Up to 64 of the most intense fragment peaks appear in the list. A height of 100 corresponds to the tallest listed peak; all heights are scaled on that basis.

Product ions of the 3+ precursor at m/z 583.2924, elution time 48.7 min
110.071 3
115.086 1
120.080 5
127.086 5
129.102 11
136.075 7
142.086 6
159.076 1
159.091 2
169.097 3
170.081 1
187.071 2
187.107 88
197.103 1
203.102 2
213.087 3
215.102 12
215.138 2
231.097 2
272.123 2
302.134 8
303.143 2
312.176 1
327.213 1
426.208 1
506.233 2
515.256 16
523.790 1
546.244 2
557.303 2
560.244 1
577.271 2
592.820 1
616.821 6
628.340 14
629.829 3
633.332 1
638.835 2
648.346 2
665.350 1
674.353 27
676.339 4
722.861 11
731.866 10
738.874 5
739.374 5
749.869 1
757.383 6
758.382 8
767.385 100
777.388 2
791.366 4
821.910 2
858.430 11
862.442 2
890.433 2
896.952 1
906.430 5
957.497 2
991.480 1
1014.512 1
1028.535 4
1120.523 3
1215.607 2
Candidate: DVGEYRAVTELGRPDA 0.99
PTMs: none
Chemical formula: C74H118N22O27
Calculated mass: 1746.8537 Da
Explained intensity: 77%
Cleavages seen: 11 of 15
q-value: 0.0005
Protein match: HLA class II histocompatibility antigen, DR beta 5 chain (HLA-DRB5, Q30154)
Position in protein: 72-87
Order not fixed by the main ion series: D1-V2, G12-R13, P14-A16
Ions assigned: 136.075 immonium Y, 187.071 y2-H2O, 187.107 a2, 203.102 TE-CO internal, 213.087 PD internal, 215.102 b2, 231.097 TE internal, 272.123 b3, 302.134 y3, 327.213 RAV internal, 426.208 GRPD internal, 506.233 GEYR internal, 515.256 y5, 592.820 y11^2+, 628.340 y6, 665.350 y12-H2O^2+, 674.353 y12^2+, 738.874 y13^2+, 739.374 y7-H2O, 757.383 y7, 758.382 y14-H2O^2+, 767.385 y14^2+, 791.366 b7, 858.430 y8, 862.442 a8, 890.433 b8, 957.497 y9, 991.480 b9, 1028.535 y10, 1120.523 b10, 1215.607 b11-H2O

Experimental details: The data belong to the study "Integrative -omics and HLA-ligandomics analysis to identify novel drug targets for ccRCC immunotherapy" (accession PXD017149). The sample derives from Homo sapiens. The sample: material: tumor tissue; clinical group: clear cell renal cell carcinoma; extract: HLA class II peptides (Tü39 and L243 immunoprecipitation). No digest: the peptides were measured without adding a protease. Fragmentation by HCD; spectra measured on LTQ Orbitrap.